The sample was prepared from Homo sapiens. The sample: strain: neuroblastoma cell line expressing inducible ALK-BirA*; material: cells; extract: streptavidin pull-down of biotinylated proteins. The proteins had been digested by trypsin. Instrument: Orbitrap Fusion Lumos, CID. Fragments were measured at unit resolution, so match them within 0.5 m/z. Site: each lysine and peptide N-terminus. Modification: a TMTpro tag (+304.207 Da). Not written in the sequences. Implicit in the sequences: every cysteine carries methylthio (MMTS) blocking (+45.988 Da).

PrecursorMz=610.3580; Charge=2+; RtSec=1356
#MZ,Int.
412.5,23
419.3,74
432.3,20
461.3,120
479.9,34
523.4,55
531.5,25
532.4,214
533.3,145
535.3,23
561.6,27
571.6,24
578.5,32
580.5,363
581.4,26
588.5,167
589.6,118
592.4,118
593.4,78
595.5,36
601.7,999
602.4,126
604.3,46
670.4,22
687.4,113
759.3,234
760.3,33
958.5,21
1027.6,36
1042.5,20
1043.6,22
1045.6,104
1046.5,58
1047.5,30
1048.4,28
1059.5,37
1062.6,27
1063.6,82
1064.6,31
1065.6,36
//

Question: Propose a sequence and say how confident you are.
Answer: RPETAVSR
Match probability: 95%
Alternatives: none

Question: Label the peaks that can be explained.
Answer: y4 (432.3), y5 (533.3), y7 (759.3), b1 (461.3), b3 (687.4), b6 (958.5), b7 (1045.6), b3-NH3 (670.4), b7-H2O (1027.6), parent-H2O(2+) (601.7), y7 13C (760.3), b7 13C (1046.5)

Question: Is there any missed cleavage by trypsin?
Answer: None.

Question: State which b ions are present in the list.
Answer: b1, b3, b6 and b7.

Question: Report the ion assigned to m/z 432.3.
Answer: m/z 432.3 corresponds to y4, i.e. the last 4 residues (AVSR), charge 1+.

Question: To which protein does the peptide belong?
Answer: Capping protein-inhibiting regulator of actin dynamics (CRACD, Q6ZU35), residues 1155 to 1162.